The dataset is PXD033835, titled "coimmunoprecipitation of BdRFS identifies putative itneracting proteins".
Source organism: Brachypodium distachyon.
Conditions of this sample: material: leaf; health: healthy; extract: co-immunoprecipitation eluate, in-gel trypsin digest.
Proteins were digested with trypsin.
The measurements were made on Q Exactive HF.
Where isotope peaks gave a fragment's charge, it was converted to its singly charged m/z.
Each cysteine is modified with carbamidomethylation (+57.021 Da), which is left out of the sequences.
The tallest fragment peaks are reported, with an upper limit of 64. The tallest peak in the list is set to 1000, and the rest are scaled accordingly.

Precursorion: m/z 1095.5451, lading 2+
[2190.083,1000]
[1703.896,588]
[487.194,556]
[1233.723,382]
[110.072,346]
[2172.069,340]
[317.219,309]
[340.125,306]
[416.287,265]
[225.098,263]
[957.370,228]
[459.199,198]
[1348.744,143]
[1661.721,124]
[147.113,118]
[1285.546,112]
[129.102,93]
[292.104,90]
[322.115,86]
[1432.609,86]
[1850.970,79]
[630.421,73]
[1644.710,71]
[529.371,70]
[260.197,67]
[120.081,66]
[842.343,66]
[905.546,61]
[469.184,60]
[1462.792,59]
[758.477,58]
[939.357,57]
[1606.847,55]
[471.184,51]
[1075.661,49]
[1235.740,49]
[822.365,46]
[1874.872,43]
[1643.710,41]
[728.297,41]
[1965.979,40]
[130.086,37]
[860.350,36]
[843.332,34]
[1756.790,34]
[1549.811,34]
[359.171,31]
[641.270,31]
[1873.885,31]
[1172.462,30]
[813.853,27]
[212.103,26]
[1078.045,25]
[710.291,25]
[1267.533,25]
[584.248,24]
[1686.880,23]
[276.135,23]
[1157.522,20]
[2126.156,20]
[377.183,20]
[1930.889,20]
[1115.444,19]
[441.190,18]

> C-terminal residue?
Lysine, written K.

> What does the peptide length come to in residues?
It has 21 residues.

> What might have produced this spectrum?
HSDFPGSNN(+0.98)GTGLFQTIVGLK
Chance of being right: 0.99

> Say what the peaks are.
imm. H	110.072
imm. F	120.081
y(1)-H2O	129.102
y(1)-NH3	130.086
y(1)	147.113
b(2)	225.098
y(2)	260.197
internal FQ	276.135
y(3)	317.219
b(3)-H2O	322.115
b(3)	340.125
internal FQT-H2O	359.171
internal FQT	377.183
y(4)	416.287
a(4)	459.199
b(4)-H2O	469.184
internal PGSNN(+0.98)	471.184
b(4)	487.194
y(5)	529.371
b(5)	584.248
y(6)	630.421
b(6)	641.270
b(7)-H2O	710.291
b(7)	728.297
y(7)	758.477
b(16)-H2O^2+	822.365
b(8)	842.343
y(8)	905.546
b(9)-H2O	939.357
b(9)	957.370
y(10)	1075.661
b(11)	1115.444
b(12)	1172.462
y(12)	1233.723
b(13)-H2O	1267.533
b(13)	1285.546
y(13)	1348.744
b(14)	1432.609
y(14)	1462.792
y(15)	1549.811
y(16)	1606.847
b(16)-H2O	1643.710
b(16)-H2O iso1	1644.710
b(16)	1661.721
y(17)-NH3	1686.880
y(17)	1703.896
b(17)-H2O	1756.790
y(18)	1850.970
b(18)	1873.885
b(19)	1930.889
y(19)	1965.979
p	2190.083